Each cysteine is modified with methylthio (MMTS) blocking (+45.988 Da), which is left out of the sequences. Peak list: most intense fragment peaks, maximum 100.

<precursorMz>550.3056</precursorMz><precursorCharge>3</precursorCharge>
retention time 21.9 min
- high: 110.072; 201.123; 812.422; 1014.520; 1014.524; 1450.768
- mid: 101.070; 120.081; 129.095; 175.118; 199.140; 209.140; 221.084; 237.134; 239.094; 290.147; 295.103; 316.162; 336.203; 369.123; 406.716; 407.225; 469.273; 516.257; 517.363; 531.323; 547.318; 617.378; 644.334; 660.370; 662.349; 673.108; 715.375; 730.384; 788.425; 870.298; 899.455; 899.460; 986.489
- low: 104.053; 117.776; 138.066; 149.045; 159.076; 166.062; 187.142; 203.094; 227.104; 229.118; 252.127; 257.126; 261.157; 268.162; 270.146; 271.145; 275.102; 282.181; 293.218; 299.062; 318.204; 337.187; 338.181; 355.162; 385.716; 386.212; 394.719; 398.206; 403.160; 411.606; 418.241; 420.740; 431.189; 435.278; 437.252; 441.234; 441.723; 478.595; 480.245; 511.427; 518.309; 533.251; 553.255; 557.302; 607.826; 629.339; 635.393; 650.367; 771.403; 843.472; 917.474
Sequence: VVHVTVPEQELKN(deam)R, high, 99%
Calculated mass: 1647.8944 Da | Precursor mass error: +0.3 ppm | Matched intensity: 36% | Cleavages seen: 12 of 13 | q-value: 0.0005 | Order not shown by the fragments: none
Assigned peaks:
immonium Q	101.070
immonium H	110.072
y1+	175.118
y2+	290.147
b3+	336.203
internal-HVT	338.181
internal-PEQ	355.162
y6-H2O++	385.716
y6++	394.719
y3+	418.241
b4+	435.278
internal-VHVT	437.252
b5-H2O+	518.309
y4+	531.323
y9++	557.302
y10++	607.826
b6-H2O+	617.378
b6+	635.393
y5+	660.370
y6-NH3+	771.403
y6+	788.425
b8-H2O+	843.472
y7-H2O+	899.460
y7+	917.474
y8+	1014.520
y12+	1450.768

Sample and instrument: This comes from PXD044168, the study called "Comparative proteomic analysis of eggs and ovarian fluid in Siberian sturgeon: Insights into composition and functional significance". The sample is from Acipenser baerii. Proteolysis was carried out with trypsin. The spectra were recorded on Orbitrap Exploris 480.